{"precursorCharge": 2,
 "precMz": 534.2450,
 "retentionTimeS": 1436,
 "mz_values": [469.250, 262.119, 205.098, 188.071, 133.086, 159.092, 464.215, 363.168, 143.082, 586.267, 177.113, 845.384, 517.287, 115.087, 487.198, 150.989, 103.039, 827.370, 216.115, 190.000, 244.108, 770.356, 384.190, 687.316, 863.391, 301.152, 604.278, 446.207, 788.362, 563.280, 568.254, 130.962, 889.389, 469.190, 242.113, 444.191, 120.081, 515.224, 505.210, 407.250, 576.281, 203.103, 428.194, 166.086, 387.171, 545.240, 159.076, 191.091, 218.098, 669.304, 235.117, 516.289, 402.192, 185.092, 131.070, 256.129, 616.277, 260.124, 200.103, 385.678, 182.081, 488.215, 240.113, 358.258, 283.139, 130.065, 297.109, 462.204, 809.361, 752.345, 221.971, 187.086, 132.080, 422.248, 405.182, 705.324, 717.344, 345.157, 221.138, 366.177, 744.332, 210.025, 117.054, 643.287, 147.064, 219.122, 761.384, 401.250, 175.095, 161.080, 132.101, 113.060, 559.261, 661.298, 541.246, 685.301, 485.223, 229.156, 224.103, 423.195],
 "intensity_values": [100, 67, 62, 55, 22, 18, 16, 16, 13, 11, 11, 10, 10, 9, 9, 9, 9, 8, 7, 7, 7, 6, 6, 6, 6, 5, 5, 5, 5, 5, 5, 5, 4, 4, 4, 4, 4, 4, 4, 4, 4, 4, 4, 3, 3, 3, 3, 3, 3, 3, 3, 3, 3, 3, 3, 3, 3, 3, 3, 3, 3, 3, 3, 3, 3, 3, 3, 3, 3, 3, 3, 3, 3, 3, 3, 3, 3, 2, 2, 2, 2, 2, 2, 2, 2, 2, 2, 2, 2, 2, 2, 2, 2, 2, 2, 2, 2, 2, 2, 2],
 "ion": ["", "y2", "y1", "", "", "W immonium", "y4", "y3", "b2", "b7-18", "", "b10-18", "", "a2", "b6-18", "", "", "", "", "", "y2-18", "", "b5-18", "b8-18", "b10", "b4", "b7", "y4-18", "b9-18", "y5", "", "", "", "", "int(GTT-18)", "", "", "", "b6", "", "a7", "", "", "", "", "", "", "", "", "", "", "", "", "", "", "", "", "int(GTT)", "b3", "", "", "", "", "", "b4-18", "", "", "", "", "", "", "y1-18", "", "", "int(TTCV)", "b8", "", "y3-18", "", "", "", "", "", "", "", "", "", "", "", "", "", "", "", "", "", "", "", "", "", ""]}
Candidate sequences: {"AAGTTCVTTGW": "99%"}
Formula: C45H70N12O16S; Theoretical neutral mass: 1066.4753 Da; Bond coverage: 8 of 10; From protein: Chymotrypsinogen A (P00766); Position in protein: 131-141; Organism: Bos taurus

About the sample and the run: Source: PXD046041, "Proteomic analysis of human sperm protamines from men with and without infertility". Sample from Homo sapiens. Experimental condition: material: sperm; extract: acid-extracted protamines, gel bands of protamine 1 and 2. The peptides result from digestion with chymotrypsin. MS used: Orbitrap Fusion Lumos.